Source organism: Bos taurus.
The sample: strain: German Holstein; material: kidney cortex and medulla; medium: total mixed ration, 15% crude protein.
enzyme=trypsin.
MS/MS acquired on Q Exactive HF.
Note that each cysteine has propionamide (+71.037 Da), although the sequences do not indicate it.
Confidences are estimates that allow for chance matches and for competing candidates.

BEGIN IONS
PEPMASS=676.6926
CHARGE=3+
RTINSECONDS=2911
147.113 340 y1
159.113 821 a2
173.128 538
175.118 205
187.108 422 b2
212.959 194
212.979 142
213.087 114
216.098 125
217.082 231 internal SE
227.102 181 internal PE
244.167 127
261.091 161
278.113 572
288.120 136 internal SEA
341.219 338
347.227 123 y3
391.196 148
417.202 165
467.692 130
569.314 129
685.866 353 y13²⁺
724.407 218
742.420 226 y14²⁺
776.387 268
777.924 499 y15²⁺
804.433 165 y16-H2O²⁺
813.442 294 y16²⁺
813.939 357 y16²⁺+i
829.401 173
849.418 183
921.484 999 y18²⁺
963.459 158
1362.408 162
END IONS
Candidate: SVSEAALTRPEGPLGTDSLK
How sure: fairly high, 90%
Modified residues: none
Molecular formula: C86H146N24O32
Theoretical neutral mass: 2027.0535 Da
Intensity explained: 55%
Bond coverage: 7 of 19
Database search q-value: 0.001
Protein match: Hormone-sensitive lipase (LIPE, A0A3Q1MLE6)
Position in protein: 838-857
Species: Bos taurus
Observed mass: 2027.056 Da